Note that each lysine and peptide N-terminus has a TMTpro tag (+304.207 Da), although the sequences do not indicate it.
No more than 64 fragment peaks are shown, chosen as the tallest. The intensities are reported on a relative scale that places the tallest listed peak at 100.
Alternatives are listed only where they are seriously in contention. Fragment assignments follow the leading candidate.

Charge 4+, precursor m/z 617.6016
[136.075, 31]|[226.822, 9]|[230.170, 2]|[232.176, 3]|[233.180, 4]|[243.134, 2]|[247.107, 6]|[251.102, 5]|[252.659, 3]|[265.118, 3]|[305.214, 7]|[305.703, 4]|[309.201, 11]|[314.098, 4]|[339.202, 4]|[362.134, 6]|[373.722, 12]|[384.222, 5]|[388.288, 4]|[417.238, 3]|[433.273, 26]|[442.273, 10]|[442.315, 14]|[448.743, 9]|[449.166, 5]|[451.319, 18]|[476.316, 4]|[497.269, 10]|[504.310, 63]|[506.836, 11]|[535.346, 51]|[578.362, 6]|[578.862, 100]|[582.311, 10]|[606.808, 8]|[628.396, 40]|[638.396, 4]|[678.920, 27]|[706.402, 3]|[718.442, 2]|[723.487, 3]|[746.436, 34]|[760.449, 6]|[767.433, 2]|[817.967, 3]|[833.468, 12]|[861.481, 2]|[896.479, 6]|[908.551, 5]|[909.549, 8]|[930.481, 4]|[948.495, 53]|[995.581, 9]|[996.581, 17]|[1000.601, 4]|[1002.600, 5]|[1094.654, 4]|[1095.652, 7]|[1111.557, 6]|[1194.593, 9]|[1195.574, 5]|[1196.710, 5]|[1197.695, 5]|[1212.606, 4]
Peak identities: {"451.319": "y1", "442.315": "y2++", "506.836": "y3++", "535.346": "y4++", "578.862": "y5++", "628.396": "y6++", "678.920": "y7++", "760.449": "y8++", "817.967": "y9++", "861.481": "y10++", "433.273": "b1", "504.310": "b2", "746.436": "b4", "833.468": "b5", "948.495": "b6", "1111.557": "b7", "1212.606": "b8", "930.481": "b6-H2O", "1194.593": "b8-H2O", "1195.574": "b8-NH3", "476.316": "a2", "718.442": "a4", "243.134": "int(LE)", "247.107": "int(YT-H2O)", "265.118": "int(YT)", "706.402": "int(SGEK)", "136.075": "imm(Y)", "305.214": "intact tag"}
Sequences that fit:
1) QALESDYTVSGEKK | secure, 99%
Modifications: only the fixed ones; Elemental formula: C90[13C]21H182N20[15N]6O35; Precursor mass error: -0.6 ppm; Matched intensity: 71%; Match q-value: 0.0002; Precursor neutral mass: 2466.377 Da

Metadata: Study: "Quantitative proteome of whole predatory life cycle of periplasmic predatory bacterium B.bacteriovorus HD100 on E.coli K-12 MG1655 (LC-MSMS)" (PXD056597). Taxon: Bdellovibrio bacteriovorus HD100. Experimental condition: strain: HD100 and K-12 MG1655; material: cell pellet; genotype: wild type; medium: Ca/HEPES buffer. Protease for the digest: trypsin. Mass spectrometer: Orbitrap Fusion Lumos.